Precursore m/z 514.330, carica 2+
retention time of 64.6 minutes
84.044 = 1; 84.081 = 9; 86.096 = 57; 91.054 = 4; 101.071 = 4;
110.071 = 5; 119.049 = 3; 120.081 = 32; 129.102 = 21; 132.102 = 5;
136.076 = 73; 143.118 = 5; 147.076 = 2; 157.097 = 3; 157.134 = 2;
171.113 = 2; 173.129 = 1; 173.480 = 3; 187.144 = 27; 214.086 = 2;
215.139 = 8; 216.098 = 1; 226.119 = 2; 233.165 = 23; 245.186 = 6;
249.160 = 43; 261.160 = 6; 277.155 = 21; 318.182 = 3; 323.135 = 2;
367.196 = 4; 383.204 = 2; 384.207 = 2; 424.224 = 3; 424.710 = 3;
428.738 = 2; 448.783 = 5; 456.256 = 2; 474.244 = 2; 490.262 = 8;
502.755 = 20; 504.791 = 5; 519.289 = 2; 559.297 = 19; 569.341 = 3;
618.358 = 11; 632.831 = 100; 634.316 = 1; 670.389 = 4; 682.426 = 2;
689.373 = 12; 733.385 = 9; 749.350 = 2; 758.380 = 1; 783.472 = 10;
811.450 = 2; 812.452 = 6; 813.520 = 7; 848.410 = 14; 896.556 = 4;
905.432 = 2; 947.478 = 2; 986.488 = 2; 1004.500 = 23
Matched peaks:
- imm(K-17), 84.081
- imm(L/I), 86.096
- y1, 132.102
- a2, 187.144
- b2, 215.139
- y2, 245.186
- b5-18^2, 277.155
- b8^2, 448.783
- int. NNKV, 456.256
- b6, 670.389
- b7, 783.472
- y7, 813.520
- b8, 896.556
Candidate: TINNKVILL
Conf.: highly likely
Next best: none found
Mods: none | Calculated mass: 1026.6437 Da | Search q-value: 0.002 | Precursor neutral mass: 1026.645 Da | Order taken from the database: T1-I2, N3-V6

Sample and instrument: Species: Homo sapiens. Sample conditions: run type: fraction series; strain: SK-N-MC expressing HLA-A*02:01; material: cells; health: Ewing sarcoma; treatment: interferon gamma; dose: 100 IU/mL; time: 24 h; extract: HLA class I peptides (bb7.2 immunoprecipitation); fraction: 4. No protease step here; the peptides were measured undigested. How were the spectra acquired? On Orbitrap Fusion, using HCD.